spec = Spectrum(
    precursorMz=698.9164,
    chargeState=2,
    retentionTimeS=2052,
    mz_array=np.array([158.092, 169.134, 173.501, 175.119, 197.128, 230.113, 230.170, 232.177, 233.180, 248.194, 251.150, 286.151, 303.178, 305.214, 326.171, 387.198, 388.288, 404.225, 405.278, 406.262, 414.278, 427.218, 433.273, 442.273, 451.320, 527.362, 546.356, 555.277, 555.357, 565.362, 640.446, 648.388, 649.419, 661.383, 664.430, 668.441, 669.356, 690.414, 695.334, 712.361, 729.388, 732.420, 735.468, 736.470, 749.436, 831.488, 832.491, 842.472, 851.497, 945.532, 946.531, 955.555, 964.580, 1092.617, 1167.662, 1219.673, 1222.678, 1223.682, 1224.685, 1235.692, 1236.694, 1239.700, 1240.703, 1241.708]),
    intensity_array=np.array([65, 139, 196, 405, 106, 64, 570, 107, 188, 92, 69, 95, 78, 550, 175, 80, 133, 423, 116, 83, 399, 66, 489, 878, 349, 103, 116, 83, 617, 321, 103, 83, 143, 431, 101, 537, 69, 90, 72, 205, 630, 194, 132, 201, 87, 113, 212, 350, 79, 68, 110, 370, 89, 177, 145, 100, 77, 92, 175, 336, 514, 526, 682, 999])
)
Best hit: [TMTpro]-HLLPVETQR
Confidence: very strong, 99%
Calculated monoisotopic mass: 1395.8159 Da
Share of listed intensity explained: 40%
Cleavages seen: 6 of 8
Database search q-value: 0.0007
Observed mass: 1395.818 Da
Residues the ladder does not order: P4-E6
Matched peaks:
y(1)-NH3: 158.092
y(1): 175.119
y(2)-NH3: 286.151
y(2): 303.178
tag ion: 305.214
PVE internal: 326.171
y(3)-NH3: 387.198
y(3): 404.225
a(1): 414.278
PVET internal: 427.218
b(1): 442.273
a(2): 527.362
PVETQ internal: 555.277
b(2): 555.357
a(3): 640.446
b(3): 668.441
y(6)-NH3: 712.361
y(6): 729.388
y(7): 842.472
y(8): 955.555

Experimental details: The sample derives from Rattus norvegicus. Digestion of the proteins employed trypsin. Fragmentation was carried out by HCD, with Orbitrap Fusion as the instrument.